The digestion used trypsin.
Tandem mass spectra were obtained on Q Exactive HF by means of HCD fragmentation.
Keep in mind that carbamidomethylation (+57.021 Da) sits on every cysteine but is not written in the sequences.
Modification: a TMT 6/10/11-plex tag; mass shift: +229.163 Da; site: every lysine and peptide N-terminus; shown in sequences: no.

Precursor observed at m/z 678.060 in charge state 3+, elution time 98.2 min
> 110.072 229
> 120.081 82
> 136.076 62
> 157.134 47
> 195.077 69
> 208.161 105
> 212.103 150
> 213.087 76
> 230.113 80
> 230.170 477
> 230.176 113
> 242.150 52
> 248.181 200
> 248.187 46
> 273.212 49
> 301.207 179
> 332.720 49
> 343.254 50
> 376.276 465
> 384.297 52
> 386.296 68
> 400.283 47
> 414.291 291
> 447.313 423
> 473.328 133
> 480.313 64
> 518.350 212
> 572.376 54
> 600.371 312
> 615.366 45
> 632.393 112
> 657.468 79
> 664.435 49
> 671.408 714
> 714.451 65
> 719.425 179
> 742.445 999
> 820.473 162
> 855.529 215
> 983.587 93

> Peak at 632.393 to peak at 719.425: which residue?
Gap: 87.032 | Match: serine (S) | Residue mass: 87.032

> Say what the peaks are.
b5 742.445, b4 671.408, cleaved tag 230.170, y1 376.276, y2 447.313, b3 600.371, b2 414.291, b6 855.529, y3 518.350, b1 301.207, y5 719.425, y6 820.473, internal QT-H2O 212.103, y4 632.393, b7 983.587, internal QT 230.113, a2 386.296, a5 714.451, a3 572.376, internal LQ 242.150, a1 273.212, y4-NH3 615.366

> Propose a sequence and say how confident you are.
{"AIWAALQTQTSNAAK": 0.99}